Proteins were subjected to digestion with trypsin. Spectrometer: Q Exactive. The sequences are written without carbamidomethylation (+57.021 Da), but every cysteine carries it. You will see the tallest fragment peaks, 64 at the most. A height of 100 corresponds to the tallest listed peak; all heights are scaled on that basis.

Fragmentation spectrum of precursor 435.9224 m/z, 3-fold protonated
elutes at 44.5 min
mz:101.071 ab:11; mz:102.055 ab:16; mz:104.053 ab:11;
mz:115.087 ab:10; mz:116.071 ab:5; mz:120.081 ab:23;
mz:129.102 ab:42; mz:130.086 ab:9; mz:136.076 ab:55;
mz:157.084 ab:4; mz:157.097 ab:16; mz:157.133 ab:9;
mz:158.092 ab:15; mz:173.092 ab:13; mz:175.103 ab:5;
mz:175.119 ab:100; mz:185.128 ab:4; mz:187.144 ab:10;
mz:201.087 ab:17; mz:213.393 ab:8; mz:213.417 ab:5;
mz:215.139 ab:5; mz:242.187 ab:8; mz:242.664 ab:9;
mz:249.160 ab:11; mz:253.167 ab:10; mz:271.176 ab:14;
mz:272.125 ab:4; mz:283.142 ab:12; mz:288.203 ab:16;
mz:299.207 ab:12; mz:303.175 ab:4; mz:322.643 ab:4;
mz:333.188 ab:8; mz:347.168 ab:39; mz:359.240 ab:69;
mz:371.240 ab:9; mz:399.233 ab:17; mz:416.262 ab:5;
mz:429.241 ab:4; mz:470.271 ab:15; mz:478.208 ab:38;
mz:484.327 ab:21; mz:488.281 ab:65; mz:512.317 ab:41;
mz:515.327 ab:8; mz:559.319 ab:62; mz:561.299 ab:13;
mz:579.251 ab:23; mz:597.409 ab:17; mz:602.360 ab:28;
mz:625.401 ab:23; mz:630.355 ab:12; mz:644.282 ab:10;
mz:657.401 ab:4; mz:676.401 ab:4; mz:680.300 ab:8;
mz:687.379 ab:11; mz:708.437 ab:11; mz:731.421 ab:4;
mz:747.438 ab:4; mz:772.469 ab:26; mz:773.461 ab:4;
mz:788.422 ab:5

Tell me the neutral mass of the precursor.
1304.745 Da = 3 × (m/z − 1.00728).

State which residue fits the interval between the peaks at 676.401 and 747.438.
The residue matching the gap of 71.037 is alanine (A), residue mass 71.037.

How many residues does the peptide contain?
12 residues.

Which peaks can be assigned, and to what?
175.119	y1 +R
288.203	y2 +I
359.240	y3 +A
488.281	y4 +E
559.319	y5 +A
630.355	y6 +A
687.379	y7 +G
788.422	y8 +T
242.187	b2 +LK
676.401	b6
747.438	b7 +A
158.092	y1-NH3
271.176	y2-NH3
470.271	y4-H2O
602.360	b5-NH3
157.133	internal AI-CO
173.092	internal AE-CO
185.128	internal AI
201.087	internal AE
272.125	internal AAE
102.055	imm E
136.076	imm Y

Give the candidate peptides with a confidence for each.
LKLYTGAAEAIR
Confidence: 0.98